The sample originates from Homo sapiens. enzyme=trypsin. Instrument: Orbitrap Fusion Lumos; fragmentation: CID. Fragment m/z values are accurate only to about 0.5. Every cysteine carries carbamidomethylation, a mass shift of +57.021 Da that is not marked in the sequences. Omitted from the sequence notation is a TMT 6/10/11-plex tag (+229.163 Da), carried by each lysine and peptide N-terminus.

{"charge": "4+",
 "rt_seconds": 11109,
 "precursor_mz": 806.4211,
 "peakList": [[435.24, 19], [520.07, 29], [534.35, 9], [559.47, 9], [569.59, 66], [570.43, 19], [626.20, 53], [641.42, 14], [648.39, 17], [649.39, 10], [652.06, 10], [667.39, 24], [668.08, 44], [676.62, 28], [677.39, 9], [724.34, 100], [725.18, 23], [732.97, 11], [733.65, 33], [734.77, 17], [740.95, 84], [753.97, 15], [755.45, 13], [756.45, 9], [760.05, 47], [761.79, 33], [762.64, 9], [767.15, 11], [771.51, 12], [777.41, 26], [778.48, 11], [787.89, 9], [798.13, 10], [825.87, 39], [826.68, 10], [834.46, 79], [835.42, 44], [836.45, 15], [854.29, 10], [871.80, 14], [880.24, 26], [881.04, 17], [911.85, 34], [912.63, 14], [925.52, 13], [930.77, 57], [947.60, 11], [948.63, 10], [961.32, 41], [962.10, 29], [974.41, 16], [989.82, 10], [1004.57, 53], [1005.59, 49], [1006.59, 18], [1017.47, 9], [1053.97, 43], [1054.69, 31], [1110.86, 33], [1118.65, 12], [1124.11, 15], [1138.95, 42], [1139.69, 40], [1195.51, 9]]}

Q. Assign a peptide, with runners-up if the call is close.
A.
* SHSTEPGLVLTLGQGDVGQLGLGENVMER (99%)

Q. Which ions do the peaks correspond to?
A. 435.24 y3, 534.35 y4, 648.39 y5, 777.41 y6, 834.46 y7, 947.60 y8, 1004.57 y9, 559.47 y10(2+), 652.06 y12(2+), 880.24 y17(2+), 771.51 b5, 925.52 b7, 520.07 b8(2+), 569.59 b9(2+), 626.20 b10(2+), 676.62 b11(2+), 732.97 b12(2+), 761.79 b13(2+), 825.87 b14(2+), 854.29 b15(2+), 911.85 b16(2+), 961.32 b17(2+), 989.82 b18(2+), 1053.97 b19(2+), 1138.95 b21(2+), 1195.51 b22(2+), 778.48 y6 iso1, 835.42 y7 iso1

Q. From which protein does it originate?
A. Regulator of chromosome condensation (RCC1, P18754), residues 29 to 57.

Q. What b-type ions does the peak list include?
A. b5, b7, b8, b9, b10, b11, b12, b13, b14, b15, b16, b17, b18, b19, b21 and b22.

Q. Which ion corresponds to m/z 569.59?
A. m/z 569.59 is assigned as b9(2+), that is, the first 9 residues (SHSTEPGLV), charge 2+.

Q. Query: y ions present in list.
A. y3, y4, y5, y6, y7, y8, y9, y10, y12 and y17.